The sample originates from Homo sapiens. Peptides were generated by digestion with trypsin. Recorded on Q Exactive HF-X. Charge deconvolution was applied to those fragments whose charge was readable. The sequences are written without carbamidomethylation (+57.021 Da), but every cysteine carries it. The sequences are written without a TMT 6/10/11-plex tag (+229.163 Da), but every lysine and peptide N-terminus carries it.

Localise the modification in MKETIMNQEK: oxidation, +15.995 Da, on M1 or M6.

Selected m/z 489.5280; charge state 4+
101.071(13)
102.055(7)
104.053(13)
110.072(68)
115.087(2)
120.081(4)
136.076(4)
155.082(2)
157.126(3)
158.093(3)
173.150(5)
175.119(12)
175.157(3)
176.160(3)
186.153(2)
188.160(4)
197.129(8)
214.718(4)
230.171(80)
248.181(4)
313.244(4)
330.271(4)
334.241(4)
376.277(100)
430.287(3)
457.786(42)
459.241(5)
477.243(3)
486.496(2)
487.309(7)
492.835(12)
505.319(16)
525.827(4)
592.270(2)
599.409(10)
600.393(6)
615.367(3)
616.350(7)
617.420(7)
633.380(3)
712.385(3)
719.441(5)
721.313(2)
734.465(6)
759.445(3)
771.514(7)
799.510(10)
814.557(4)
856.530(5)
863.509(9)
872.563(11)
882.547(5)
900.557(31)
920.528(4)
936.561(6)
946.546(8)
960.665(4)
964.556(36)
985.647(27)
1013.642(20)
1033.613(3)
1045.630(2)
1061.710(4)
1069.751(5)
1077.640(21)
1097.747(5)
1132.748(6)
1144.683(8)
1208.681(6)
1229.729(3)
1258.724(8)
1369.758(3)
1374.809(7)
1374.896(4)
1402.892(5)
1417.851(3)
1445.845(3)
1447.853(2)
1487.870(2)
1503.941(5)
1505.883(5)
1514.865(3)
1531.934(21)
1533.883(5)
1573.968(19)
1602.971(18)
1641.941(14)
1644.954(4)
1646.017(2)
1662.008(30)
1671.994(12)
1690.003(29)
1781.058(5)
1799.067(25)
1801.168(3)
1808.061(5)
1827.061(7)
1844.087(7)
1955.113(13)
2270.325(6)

Agreement with b3 at 863.509, b4 at 964.556 and b5 at 1077.640 is found for M1 but not for M6. The position is M1, as in M[Oxidation]KETIMNQEK.

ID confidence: 0.99
Explained peaks:
| m/z | ion |
|---|---|
| 376.277 | y1 |
| 230.171 | intact tag |
| 964.556 | b4 |
| 900.557 | b4-CH4SO |
| 1077.640 | b5 |
| 1013.642 | b5-CH4SO |
| 505.319 | y2 |
| 101.071 | imm Q |
| 104.053 | imm M |
| 799.510 | b3-CH4SO |
| 863.509 | b3 |
| 946.546 | b4-H2O |
| 1144.683 | b6-CH4SO |
| 1258.724 | b7-CH4SO |
| 102.055 | imm E |
| 487.309 | y2-H2O |
| 616.350 | y3-NH3 |
| 1208.681 | b6 |
| 734.465 | b2 |
| 936.561 | a4 |
| 615.367 | y3-H2O |
| 633.380 | y3 |